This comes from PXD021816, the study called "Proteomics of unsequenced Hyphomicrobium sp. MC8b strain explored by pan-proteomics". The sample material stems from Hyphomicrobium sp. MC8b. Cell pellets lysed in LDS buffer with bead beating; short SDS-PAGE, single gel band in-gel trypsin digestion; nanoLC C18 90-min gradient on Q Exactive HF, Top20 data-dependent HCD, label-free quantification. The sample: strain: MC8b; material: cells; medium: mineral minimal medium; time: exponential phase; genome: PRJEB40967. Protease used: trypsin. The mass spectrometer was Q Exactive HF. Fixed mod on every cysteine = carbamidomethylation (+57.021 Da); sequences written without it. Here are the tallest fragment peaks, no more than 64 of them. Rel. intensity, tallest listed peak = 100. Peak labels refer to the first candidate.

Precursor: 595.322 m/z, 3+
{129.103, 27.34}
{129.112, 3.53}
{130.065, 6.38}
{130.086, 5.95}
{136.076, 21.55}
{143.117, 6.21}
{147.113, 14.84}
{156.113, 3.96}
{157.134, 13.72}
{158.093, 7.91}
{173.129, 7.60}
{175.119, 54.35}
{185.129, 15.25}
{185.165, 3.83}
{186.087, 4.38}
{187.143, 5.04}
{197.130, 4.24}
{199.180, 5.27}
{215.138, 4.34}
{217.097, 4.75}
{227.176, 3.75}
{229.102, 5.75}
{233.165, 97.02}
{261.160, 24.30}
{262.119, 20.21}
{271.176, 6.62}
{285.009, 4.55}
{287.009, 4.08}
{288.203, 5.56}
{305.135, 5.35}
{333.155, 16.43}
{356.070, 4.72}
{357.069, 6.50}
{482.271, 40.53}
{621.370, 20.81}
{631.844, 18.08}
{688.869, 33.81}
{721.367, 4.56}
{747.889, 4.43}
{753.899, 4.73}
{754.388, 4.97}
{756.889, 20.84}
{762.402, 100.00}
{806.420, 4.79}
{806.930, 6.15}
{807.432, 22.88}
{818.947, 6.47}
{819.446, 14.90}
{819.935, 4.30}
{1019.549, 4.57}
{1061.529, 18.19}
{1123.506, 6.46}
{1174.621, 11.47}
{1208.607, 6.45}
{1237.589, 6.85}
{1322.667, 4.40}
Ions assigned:
175.119,y1 +R
288.203,y2 +L
621.370,y5 +GYL
807.432,y7 +GE
482.271,y8^2 +R
631.844,y11^2 +AID
688.869,y12^2 +N
762.402,y13^2 +F
818.947,y14^2 +L
261.160,b2 +FL
158.093,y1-NH3
271.176,y2-NH3
1061.529,y9-NH3
1174.621,y10-NH3
753.899,y13-NH3^2
233.165,a2
157.134,int(AI-CO)
185.129,int(AI)
186.087,int(NA)
199.180,int(LL-CO)
227.176,int(LL)
262.119,int(FN)
333.155,int(FNA)
136.076,immonium Y
Match: FLFNAIDRGEGYLLR, 99%
PTMs: none
Monoisotopic mass: 1782.9417 Da
Intensity explained: 72%
Bonds covered: 9 of 14
Source protein: Rhomboid family protein (HYPDE_30773, N0B2S5)
Location: 147-161
Observed mass: 1782.944 Da
Order not fixed by the main ion series: A5-D7, G9-E10, G11-L13